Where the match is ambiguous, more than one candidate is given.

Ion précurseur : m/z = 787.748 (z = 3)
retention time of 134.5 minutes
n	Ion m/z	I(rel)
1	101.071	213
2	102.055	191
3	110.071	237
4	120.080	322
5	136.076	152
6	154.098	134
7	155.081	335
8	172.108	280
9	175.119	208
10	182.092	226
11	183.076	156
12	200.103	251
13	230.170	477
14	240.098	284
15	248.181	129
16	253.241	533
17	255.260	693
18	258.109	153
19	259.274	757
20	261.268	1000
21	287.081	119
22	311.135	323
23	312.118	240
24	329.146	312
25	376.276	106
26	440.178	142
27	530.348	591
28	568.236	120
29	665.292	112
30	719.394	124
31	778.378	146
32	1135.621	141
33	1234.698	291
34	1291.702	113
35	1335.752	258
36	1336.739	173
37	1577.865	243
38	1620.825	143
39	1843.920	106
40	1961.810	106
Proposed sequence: QAEQQAQELTVK[+229.1629]LTEMER [99%]
Mods: a TMT 6/10/11-plex tag on K12
Calculated mass: 2360.2209 Da
Source protein: Myosin heavy chain (MGAL_10B062845, A0A8B6EPW8)
Taxon: Mytilus galloprovincialis
Order taken from the database: Q1-A2, Q4-Q7, E8-L9, T14-E17
Assignments: 175.119 y1, 665.292 y5, 778.378 y6, 1135.621 y7, 1234.698 y8, 1335.752 y9, 1577.865 y11, 200.103 b2, 329.146 b3, 182.092 b2-H2O, 183.076 b2-NH3, 311.135 b3-H2O, 312.118 b3-NH3, 440.178 b4-NH3, 568.236 b5-NH3, 101.071 a1, 172.108 a2, 102.055 Imm-E, 230.170 whole tag

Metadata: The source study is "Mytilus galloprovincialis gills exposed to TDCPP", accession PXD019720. The origin of the sample is Mytilus galloprovincialis. The sample: run type: fraction series; material: gills; mixed conditions: control, solvent control (acetone) and TDCPP 10 µg/L at 7 and 28 days; extract: high pH reversed-phase peptide fraction; fraction: fraction 8. The enzyme used for digestion was trypsin. Instrument = LTQ Orbitrap Elite.